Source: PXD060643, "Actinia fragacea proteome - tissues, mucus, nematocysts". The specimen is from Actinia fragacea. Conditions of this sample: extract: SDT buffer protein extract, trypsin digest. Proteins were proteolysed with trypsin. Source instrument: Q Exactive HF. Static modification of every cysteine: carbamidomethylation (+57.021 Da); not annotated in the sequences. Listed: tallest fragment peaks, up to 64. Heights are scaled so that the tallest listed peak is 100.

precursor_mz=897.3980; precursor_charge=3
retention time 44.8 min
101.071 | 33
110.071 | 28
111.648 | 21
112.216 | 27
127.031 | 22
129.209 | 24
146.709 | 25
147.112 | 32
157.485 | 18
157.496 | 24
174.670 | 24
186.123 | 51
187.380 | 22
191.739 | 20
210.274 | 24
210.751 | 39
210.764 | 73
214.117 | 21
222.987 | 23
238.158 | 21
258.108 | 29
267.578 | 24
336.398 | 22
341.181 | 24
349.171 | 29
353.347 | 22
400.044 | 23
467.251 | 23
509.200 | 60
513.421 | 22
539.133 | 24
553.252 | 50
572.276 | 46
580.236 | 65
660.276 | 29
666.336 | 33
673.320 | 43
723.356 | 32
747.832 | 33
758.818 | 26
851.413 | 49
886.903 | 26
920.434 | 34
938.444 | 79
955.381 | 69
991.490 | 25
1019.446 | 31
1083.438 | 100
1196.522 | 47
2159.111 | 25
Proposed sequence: NVMHALGQSPSDQEIQDM(ox)IACSDK
Estimated confidence: 0.99
Precursor mass error: -2.2 ppm
Bonds covered: 13 of 23
Protein: Calmodulin-like isoform X1 (LOC116309065, A0A6P8J5S5)
Position in protein: 72-95
Peaks accounted for:
1083.44: y9
938.44: b9
955.38: y8
580.24: y5
509.20: y4
186.12: a2
553.25: b5
851.41: b8
1196.52: y10
920.43: b9-18
747.83: b14^2+
666.34: b6
101.07: immonium Q
147.11: y1
723.36: b7
1019.45: y9-64
258.11: int(QE)
349.17: y3
110.07: immonium H
214.12: b2